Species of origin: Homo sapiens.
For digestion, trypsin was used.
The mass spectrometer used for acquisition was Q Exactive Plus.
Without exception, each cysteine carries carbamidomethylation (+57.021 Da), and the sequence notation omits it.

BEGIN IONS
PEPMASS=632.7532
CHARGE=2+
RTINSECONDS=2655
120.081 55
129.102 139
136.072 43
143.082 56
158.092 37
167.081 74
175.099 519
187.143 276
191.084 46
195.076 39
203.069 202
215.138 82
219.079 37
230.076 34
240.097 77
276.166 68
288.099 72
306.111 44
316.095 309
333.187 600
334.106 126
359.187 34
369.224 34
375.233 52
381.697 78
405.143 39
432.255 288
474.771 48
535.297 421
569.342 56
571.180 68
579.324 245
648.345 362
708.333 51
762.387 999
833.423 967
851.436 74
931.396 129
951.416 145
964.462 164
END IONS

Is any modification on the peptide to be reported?
Yes, specifically phosphorylation on S6.

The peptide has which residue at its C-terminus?
That is arginine (R).

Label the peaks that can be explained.
* 276.166 = y2 +TR
* 333.187 = y3 +G
* 432.255 = y4 +V
* 579.324 = y5 +F
* 931.396 = y8 +ANS(ph)
* 334.106 = b3 +DSM
* 405.143 = b4 +A
* 158.092 = y1-NH3
* 648.345 = y6-H3PO4
* 762.387 = y7-H3PO4
* 381.697 = y7-H3PO4++
* 833.423 = y8-H3PO4
* 964.462 = y9-H3PO4
* 316.095 = b3-H2O
* 306.111 = a3
* 191.084 = internal SM-CO
* 219.079 = internal SM
* 120.081 = immonium F

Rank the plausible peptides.
1. DSMANS(ph)FVGTR [confident]

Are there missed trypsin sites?
None.